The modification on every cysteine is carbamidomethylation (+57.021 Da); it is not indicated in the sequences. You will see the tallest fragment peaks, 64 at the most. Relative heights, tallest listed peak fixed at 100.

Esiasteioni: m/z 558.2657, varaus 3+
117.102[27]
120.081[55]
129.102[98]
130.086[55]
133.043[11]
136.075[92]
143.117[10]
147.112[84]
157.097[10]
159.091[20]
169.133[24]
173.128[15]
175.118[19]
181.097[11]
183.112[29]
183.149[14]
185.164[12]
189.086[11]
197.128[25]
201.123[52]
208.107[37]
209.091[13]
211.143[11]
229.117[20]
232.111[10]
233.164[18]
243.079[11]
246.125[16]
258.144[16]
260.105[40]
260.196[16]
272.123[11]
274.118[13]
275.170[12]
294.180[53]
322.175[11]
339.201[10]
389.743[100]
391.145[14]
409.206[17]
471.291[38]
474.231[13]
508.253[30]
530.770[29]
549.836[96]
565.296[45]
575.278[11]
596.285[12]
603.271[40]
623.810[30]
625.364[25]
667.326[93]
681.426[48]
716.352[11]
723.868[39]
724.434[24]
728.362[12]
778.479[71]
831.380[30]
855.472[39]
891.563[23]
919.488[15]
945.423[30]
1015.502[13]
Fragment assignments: 120.081 immonium F | 129.102 y_1-H2O+ | 130.086 y_1-NH3+ | 136.075 immonium Y | 147.112 y_1+ | 189.086 a_2+ | 246.125 y_4-NH3++ | 272.123 GVD internal | 294.180 y_2+ | 409.206 y_3+ | 474.231 b_4+ | 565.296 y_5+ | 575.278 a_5+ | 603.271 b_5+ | 716.352 b_6+ | 728.362 y_6+ | 831.380 b_7+ | 945.423 b_8+
Call: SERTELDNYGVDFK
Confidence in the match: 99%
Molecular formula: C72H109N19O27
Calculated mass: 1671.7740 Da
Precursor error: +0.7 ppm
Bond coverage: 9 of 13
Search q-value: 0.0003
From protein: Si:dkey-17e16.9 (LOC115573718, A0A671WV23)
Taxon: Sparus aurata
Residues whose order the peaks leave open: S1-T4, G10-V11

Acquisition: Sample organism: Sparus aurata. Recorded for this sample: material: skin mucus; treatment: hypoxia. Proteolytic enzyme: trypsin. Measured on Q Exactive.